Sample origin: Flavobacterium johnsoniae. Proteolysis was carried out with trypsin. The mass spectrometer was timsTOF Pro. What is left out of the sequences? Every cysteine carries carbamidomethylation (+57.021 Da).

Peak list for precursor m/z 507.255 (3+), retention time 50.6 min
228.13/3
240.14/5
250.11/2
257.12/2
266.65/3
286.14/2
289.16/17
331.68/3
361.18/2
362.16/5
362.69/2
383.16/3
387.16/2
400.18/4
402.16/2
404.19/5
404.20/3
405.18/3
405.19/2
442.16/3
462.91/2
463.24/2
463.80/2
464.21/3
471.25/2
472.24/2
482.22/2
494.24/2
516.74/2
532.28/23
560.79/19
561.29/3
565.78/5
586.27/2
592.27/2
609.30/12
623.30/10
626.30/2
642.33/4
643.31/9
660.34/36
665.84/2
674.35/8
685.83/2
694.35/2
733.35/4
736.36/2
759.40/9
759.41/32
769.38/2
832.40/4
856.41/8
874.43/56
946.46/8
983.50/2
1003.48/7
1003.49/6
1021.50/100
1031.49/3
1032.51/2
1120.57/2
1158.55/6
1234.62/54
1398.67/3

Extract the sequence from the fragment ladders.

The neutral mass is 1518.743 Da for the 3+ precursor at m/z 507.255.

Reading the y ions from the C-terminus, with water plus a proton (19.018) as the start:
y2 289.16: +270.14 = a gap (could be N + R, in either order)
y3 404.19: +115.03 = D
y4 532.28: +128.09 = K
y5 660.34: +128.06 = Q
y6 759.41: +99.07 = V
y7 874.43: +115.02 = D
y8 1021.50: +147.07 = F
y9 1120.57: +99.07 = V
y10 1234.62: +114.05 = N
MH+ - last y ion: 285.13 = a gap (could be E + R, or V + W, in either order)

b ions, from the N-terminus, starting at a proton (1.007):
b? 286.14: +285.13 = a gap (could be E + R, or V + W, in either order)
b? 400.18: +114.04 = N

Combined: [285.13]NVFDVQKD[270.14]. These steps give only the mass of each gap.

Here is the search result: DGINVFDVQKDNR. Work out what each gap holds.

285.13: DGI, 285.132 by calculation
270.14: NR, 270.144 by calculation
The peptide's calculated mass is 1518.743 Da.

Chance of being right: 99%
Assigned peaks: {"1021.50": "y8", "874.43": "y7", "1234.62": "y10", "660.34": "y5", "759.41": "y6", "532.28": "y4", "560.79": "y9^2+", "289.16": "y2", "609.30": "y10-NH3^2+", "643.31": "y5-NH3", "674.35": "y11^2+", "856.41": "y7-H2O", "1003.49": "y8-H2O", "404.19": "y3", "642.33": "y5-H2O", "400.18": "b4", "266.65": "y4^2+", "228.13": "internal IN", "383.16": "b4-NH3", "694.35": "y12-NH3^2+", "665.84": "y11-NH3^2+", "361.18": "internal NVF", "286.14": "b3", "482.22": "b5-NH3", "387.16": "y3-NH3", "1120.57": "y9"}